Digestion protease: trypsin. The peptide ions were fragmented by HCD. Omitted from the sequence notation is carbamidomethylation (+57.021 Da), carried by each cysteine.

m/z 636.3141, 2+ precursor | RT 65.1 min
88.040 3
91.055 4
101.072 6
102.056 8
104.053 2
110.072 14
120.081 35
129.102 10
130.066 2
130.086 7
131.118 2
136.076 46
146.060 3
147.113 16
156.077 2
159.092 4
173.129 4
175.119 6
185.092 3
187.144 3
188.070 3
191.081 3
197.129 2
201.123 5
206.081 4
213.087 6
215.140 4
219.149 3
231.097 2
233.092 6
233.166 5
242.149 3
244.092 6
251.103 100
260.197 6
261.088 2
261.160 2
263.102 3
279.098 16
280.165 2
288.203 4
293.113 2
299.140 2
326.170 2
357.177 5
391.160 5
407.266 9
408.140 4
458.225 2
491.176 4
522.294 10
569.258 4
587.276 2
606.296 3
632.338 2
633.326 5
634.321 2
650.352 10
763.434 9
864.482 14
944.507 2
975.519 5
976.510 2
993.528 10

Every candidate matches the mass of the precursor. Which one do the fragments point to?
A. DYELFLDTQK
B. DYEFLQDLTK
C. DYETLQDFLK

Best fit: C
Per candidate, the matched b and y ions number 5 for A, 5 for B and 10 for C.

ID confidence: 99%
Peak labels:
147.113 y1
260.197 y2
407.266 y3
522.294 y4
650.352 y5
763.434 y6
864.482 y7
993.528 y8
279.098 b2
408.140 b3
129.102 y1-H2O
130.086 y1-NH3
632.338 y5-H2O
633.326 y5-NH3
975.519 y8-H2O
261.088 b2-H2O
491.176 b4-H2O
88.040 a1
251.103 a2
187.144 int TL-CO
197.129 int TL-H2O
213.087 int ET-H2O
215.140 int TL
231.097 int ET
233.166 int FL-CO
242.149 int LQ
244.092 int QD
261.160 int FL
263.102 int DF
293.113 int YE
357.177 int LQD
391.160 int QDF
458.225 int TLQD
101.072 immonium Q
102.056 immonium E
120.081 immonium F
136.076 immonium Y